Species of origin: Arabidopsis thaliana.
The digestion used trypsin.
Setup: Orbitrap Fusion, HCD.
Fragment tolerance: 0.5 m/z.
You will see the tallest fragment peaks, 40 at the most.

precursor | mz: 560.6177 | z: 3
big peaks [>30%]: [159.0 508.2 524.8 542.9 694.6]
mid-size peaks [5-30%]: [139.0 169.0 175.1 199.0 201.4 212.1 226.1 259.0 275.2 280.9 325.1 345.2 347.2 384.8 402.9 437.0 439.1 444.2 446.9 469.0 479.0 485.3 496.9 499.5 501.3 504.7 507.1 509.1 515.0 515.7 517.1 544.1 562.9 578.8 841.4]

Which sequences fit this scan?
  PNIPQMSAFWYAVR 0.99

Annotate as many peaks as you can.
508.2 -> y(4), 159.0 -> W immonium, 694.6 -> b(12)-H2O++, 345.2 -> y(3), 175.1 -> y(1), 212.1 -> b(2), 325.1 -> b(3), 841.4 -> y(6), 509.1 -> y(4) isotope, 384.8 -> b(7)++